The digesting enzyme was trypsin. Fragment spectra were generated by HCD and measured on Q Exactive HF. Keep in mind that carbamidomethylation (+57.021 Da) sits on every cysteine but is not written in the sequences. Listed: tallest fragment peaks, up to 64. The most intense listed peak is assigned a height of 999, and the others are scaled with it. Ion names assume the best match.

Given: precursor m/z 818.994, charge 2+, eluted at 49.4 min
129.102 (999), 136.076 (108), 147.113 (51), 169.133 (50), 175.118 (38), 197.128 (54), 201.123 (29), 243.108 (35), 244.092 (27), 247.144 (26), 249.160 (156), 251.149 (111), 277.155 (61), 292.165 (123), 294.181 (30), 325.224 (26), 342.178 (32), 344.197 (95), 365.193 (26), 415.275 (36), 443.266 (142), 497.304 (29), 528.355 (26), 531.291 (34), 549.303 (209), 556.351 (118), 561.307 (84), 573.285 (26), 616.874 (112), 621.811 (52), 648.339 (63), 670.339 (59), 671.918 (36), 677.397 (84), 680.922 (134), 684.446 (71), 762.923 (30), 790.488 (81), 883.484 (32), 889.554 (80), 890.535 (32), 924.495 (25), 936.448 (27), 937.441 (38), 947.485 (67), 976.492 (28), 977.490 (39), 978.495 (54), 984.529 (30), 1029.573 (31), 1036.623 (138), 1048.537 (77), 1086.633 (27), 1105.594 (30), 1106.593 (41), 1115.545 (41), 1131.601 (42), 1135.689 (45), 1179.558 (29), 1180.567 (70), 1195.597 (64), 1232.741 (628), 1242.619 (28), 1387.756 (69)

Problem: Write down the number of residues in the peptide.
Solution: Length: 14 residues.

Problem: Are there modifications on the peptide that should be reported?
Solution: Modifications to report: none.

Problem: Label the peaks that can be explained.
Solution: y1-H2O = 129.102 | immonium Y = 136.076 | y1 = 147.113 | a2 = 249.160 | b2 = 277.155 | y2 = 294.181 | internal-KPV = 325.224 | internal-PVF = 344.197 | internal-PVFV = 443.266 | y5-H2O = 531.291 | y5 = 549.303 | internal-PVFVL = 556.351 | y11(2+) = 616.874 | y12-H2O(2+) = 671.918 | y6 = 677.397 | y12(2+) = 680.922 | internal-PVFVLK = 684.446 | y7 = 790.488 | y8 = 889.554 | y9 = 1036.623 | y10 = 1135.689 | y11 = 1232.741

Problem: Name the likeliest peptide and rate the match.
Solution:
  LYKPVFVLKPASFK [99%]
Another precursor seems to contribute: VTNGAFTGEISPGM[Oxidation]IK, charge 2, m/z 819.41; its peaks: b2 = 201.123 | y5 = 561.307 | y6 = 648.339 | y9 = 947.485 | y10 = 1048.537 | y11 = 1195.597